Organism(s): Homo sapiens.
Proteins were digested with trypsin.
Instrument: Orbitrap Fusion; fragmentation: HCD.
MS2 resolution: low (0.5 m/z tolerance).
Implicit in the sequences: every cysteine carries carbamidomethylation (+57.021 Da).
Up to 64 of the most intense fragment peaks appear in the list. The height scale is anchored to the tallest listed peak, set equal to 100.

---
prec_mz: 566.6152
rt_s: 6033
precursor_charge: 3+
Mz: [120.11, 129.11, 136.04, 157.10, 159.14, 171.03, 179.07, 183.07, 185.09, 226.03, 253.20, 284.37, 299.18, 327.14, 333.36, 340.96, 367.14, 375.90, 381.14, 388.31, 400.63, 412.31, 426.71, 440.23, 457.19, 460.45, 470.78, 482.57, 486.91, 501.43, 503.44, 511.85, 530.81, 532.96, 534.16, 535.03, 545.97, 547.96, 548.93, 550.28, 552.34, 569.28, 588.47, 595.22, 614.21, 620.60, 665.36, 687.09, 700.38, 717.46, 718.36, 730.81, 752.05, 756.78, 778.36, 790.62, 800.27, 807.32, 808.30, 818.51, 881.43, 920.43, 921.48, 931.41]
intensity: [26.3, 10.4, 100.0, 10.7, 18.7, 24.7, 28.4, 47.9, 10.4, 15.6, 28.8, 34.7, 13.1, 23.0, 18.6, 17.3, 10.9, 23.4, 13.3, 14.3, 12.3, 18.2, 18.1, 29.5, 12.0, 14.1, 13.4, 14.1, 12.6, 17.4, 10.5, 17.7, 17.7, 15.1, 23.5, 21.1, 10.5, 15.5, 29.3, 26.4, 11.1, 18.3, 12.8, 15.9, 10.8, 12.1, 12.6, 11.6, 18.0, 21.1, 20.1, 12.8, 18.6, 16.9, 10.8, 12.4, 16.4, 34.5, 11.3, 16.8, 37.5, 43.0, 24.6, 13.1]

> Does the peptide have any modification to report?
None to report.

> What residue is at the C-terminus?
C, that is, cysteine.

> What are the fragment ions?
920.43 is y7, 284.37 is b3, 807.32 is y6, 440.23 is b5, 179.07 is y1, 550.28 is b6-H2O, 120.11 is immonium F, 921.48 is y7 13C, 333.36 is b7(2+), 412.31 is a5, 665.36 is b7, 687.09 is b13(2+), 808.30 is y6 13C, 157.10 is a2, 503.44 is b10(2+), 185.09 is b2

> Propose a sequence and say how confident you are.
{"SPVGVQPILNEHTFC": "near certain, 99%"}

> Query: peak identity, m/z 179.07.
Ion y1 is the peak at m/z 179.07: the last residue (C), charge 1+.

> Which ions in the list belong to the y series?
y1, y6 and y7.

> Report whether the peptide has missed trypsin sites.
None present.

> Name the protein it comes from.
Haptoglobin (HP, P00738), residues 326 to 340 (not unique: other genes encoding it, 1).